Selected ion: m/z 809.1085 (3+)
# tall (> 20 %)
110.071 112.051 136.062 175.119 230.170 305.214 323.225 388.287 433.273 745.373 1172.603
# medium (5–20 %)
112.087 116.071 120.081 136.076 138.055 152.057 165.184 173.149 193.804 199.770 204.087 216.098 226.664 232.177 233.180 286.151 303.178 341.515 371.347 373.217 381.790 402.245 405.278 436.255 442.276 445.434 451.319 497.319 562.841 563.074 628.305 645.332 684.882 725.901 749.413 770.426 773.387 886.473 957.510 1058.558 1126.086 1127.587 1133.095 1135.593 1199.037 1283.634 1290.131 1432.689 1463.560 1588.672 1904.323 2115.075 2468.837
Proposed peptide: [TMTpro]-QK[TMTpro]QMENTALQNEVQR
Confidence in the match: firm, 99%
PTMs: a TMTpro tag on the N-terminus and a TMTpro tag on K2; Precursor mass error: -0.2 ppm; Explained intensity: 41%; Cleavages seen: 12 of 14; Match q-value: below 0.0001; From protein: Thyroid receptor-interacting protein 11 (TRIP11, Q15643); Protein's organism: Homo sapiens; Stretches of unproven order: K2-Q3, N11-E12
Ions assigned:
175.119 y1
305.214 tag ion
1172.603 y10
433.273 b1
957.510 y8
402.245 y3
1058.558 y9
645.332 y5
886.473 y7
1432.689 y12
286.151 y2-NH3
112.087 Imm-R-NH3
770.426 b8 2+
628.305 y5-NH3
497.319 b3 2+
773.387 y6
303.178 y2
562.841 b4 2+
1283.634 y11-H2O
405.278 a1
725.901 b7-H2O 2+

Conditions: Sample species: Homo sapiens. Sample details: strain: LNCaP; material: nuclear lysate. Proteins were digested with trypsin. Run on Orbitrap Exploris 480, fragmented with HCD.